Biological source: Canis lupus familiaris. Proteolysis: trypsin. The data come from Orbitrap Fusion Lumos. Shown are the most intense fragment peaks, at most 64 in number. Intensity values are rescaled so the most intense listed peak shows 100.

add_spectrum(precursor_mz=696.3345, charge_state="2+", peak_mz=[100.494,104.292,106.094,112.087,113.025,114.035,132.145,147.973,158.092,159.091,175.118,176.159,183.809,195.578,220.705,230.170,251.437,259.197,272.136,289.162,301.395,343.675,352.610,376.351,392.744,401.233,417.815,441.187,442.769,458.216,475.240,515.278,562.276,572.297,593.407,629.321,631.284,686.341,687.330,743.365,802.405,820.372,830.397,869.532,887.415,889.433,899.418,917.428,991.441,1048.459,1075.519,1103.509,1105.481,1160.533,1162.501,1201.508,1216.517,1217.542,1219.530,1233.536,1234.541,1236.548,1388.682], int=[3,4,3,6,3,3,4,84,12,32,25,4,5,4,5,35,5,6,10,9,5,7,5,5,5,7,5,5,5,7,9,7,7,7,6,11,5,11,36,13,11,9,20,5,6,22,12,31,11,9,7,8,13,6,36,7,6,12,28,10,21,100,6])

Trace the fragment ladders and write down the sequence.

The precursor sits at m/z 696.3345 with charge 2+, so the neutral mass is 1390.654 Da.

y fragments, read from the C-terminus, starting with one water and one proton (19.018):
y1 175.118: +156.100 = R
y 289.162: +114.044 = maybe N, or G + G
y 475.240: +186.078 = W
y 562.276: +87.036 = S
y 820.372: +258.096 = maybe E + E
y 991.441: +171.069 = a mass that would fit G + N
y 1048.459: +57.018 = G
y 1105.481: +57.022 = G
Last y ion to MH+: 286.18 = G with the terminal +229.16

b ions in order from the N-terminus, measured from a proton (1.007):
b 401.233: +400.226 = a mass that would fit G + N, after taking off the terminal +229.16
b 515.278: +114.045 = maybe N, or G + G
b 572.297: +57.019 = G
b 629.321: +57.024 = G
b 686.341: +57.020 = G
b 743.365: +57.024 = G
b 830.397: +87.032 = S
b 917.428: +87.031 = S
b 1103.509: +186.081 = W
b 1160.533: +57.024 = G
b 1217.542: +57.009 = G
Going from the last b ion to the whole peptide (MH+ minus water): 156.11 = R

Partial sequence: [TMT6plex]-GGG[114.045]GGGGSSWGGR.

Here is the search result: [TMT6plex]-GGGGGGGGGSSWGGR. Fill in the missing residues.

- GG: calculated 114.043, observed 114.045
Calculated mass 1390.654 Da; observed 1390.654 Da.

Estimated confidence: 0.99
Ions assigned: 687.330 = parent-H2O 2+; 230.170 = intact tag; 159.091 = Imm-W; 917.428 = b11; 175.118 = y1; 889.433 = a11; 830.397 = b10; 743.365 = b9; 1105.481 = y14; 158.092 = y1-NH3; 1217.542 = b14; 899.418 = b11-H2O; 991.441 = y12; 802.405 = a10; 686.341 = b8; 629.321 = b7; 272.136 = y3-NH3; 289.162 = y3; 820.372 = y9; 1048.459 = y13; 475.240 = y4; 1103.509 = b12; 515.278 = b5; 562.276 = y5; 458.216 = y4-NH3; 401.233 = b3; 1075.519 = a12; 572.297 = b6; 1160.533 = b13; 112.087 = Imm-R-NH3; 259.197 = a1